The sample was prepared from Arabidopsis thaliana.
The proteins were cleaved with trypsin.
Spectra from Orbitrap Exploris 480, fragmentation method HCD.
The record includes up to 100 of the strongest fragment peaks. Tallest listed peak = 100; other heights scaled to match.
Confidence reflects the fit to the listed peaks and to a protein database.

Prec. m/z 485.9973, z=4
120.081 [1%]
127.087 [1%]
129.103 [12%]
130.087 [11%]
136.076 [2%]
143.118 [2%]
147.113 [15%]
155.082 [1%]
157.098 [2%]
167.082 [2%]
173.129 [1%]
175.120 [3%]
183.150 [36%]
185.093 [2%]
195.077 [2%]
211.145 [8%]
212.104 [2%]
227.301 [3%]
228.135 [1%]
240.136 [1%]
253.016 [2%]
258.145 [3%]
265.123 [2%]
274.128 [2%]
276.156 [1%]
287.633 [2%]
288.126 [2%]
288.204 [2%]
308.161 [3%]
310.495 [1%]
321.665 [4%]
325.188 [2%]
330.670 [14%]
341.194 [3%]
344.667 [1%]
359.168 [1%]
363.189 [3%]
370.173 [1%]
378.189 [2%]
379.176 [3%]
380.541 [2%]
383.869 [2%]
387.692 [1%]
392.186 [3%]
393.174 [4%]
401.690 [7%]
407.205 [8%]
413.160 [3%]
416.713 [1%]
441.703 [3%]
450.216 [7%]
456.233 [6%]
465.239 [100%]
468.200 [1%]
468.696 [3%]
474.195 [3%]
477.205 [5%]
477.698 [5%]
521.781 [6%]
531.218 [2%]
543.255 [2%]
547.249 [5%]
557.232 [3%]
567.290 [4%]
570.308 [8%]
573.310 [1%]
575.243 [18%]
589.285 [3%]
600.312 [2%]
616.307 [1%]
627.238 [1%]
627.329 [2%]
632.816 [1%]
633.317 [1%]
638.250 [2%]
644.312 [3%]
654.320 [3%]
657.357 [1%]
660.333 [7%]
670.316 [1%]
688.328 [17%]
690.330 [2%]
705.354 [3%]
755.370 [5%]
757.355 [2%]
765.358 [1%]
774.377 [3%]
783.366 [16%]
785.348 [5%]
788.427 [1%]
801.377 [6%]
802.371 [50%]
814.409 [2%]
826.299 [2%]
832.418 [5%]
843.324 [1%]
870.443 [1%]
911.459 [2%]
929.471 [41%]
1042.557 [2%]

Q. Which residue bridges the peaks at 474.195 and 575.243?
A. A gap of 101.048 fits threonine (T), residue mass 101.048.

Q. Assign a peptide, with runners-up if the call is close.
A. SDRDTLNPIPSRPESEK
Chance of being right: 99%

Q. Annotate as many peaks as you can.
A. 147.113 y1 +K | 276.156 y2 +E | 363.189 y3 +S | 589.285 y5 +PE | 832.418 y7 +SR | 416.713 y7²⁺ | 929.471 y8 +P | 465.239 y8²⁺ | 310.495 y8³⁺ | 1042.557 y9 +I | 521.781 y9²⁺ | 570.308 y10²⁺ +P | 380.541 y10³⁺ | 627.329 y11²⁺ +N | 359.168 b3 +SDR | 474.195 b4 +D | 575.243 b5 +T | 288.126 b5²⁺ | 688.328 b6 +L | 344.667 b6²⁺ | 802.371 b7 +N | 401.690 b7²⁺ | 450.216 b8²⁺ +P | 129.103 y1-H2O | 130.087 y1-NH3 | 258.145 y2-H2O | 814.409 y7-H2O | 911.459 y8-H2O | 456.233 y8-H2O²⁺ | 557.232 b5-H2O | 670.316 b6-H2O | 785.348 b7-NH3 | 393.174 b7-NH3²⁺ | 441.703 b8-NH3²⁺ | 547.249 a5 | 660.333 a6 | 774.377 a7 | 157.098 internal PS-CO | 167.082 internal PS-H2O | 183.150 internal PI-CO | 185.093 internal PS | 211.145 internal PI | 212.104 internal NP | 228.135 internal LN | 325.188 internal LNP | 341.194 internal PSR | 567.290 internal PSRPE | 654.320 internal PSRPES

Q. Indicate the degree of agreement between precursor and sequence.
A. The calculated m/z is 485.9973, so the error is +0.1 ppm.

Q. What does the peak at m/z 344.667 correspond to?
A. At m/z 344.667 the ion is b6²⁺, which denotes the first 6 residues (SDRDTL), charge 2+.

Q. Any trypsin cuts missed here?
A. The sequence shows 1: after R3.

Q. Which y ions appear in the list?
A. y1, y2, y3, y5, y7, y8, y9, y10 and y11.